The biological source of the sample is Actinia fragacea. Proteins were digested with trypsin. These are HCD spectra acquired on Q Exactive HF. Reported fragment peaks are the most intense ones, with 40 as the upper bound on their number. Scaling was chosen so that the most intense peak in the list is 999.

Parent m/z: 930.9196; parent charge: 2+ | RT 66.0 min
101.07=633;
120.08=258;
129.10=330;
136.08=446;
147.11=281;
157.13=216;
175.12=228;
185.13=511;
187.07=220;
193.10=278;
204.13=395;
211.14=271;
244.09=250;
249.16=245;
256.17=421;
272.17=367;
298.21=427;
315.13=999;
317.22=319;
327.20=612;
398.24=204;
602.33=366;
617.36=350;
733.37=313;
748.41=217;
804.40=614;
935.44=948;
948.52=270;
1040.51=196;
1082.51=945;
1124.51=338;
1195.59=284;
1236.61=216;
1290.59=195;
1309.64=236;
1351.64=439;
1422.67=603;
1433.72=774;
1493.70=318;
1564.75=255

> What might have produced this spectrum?
- GYSDENLFMAMTTQPR: near certain, 99%

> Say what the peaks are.
935.44 = y8+; 1082.51 = y9+; 101.07 = Q immonium; 804.40 = y7+; 136.08 = Y immonium; 272.17 = y2+; 602.33 = y5+; 733.37 = y6+; 1195.59 = y10+; 193.10 = a2+; 120.08 = F immonium; 1309.64 = y11+; 175.12 = y1+

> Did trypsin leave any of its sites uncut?
There are none.

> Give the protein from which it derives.
Uncharacterized protein LOC116306320 (LOC116306320, A0A6P8IYH0, Actinia tenebrosa), residues 414 to 429 (other genes whose proteins hold it: 1).